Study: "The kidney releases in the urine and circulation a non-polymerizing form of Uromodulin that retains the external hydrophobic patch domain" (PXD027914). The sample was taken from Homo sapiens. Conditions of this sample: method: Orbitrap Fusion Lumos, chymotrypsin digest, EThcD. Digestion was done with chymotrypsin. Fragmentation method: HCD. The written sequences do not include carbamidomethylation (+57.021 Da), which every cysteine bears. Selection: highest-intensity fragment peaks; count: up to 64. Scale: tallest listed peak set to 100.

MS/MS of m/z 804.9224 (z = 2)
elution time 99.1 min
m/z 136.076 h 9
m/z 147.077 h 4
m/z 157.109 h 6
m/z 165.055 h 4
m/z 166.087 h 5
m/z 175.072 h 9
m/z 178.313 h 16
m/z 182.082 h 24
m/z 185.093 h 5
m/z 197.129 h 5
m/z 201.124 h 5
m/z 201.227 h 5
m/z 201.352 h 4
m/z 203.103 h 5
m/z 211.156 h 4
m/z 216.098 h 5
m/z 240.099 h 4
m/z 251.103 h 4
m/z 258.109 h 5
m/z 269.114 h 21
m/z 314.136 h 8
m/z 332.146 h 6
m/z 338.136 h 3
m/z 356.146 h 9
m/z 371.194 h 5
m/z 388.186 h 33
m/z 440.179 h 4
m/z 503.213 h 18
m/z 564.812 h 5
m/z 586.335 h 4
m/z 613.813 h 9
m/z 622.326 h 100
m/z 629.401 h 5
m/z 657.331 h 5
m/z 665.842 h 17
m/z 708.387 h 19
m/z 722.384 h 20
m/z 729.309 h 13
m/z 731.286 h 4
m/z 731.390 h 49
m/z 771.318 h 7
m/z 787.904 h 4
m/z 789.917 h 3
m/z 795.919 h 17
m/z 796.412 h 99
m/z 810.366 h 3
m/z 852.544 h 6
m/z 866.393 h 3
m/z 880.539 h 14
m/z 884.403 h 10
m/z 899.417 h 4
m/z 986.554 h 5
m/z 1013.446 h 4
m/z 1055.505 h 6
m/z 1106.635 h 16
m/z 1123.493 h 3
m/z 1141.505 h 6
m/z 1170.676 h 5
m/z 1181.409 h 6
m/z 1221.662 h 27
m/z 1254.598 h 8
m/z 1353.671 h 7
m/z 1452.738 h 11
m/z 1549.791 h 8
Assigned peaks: 166.09 y1 +F, 503.21 y4 +D(+21.98)SI, 729.31 y6 +PE, 899.42 y8 +GI, 1055.51 y10 +GV, 1254.60 y12 +AQ, 1353.67 y13 +V, 1452.74 y14 +V, 880.54 b9, 1106.64 b11 +PE, 622.33 b12^2 +D(+21.98), 665.84 b13^2 +S, 722.38 b14^2 +I, 613.81 b12-17^2, 657.33 b13-17^2, 852.54 a9, 795.92 prec-18^2, 796.41 prec-17^2, 201.12 internal SI, 338.14 internal D(+21.98)SI
Best match: RVVAQGVGIPEDSIF and a sodium ion in place of a proton (+21.982 Da), position not fixed by the fragments [probable]
Species: Homo sapiens | Neutral mass: 1607.830 Da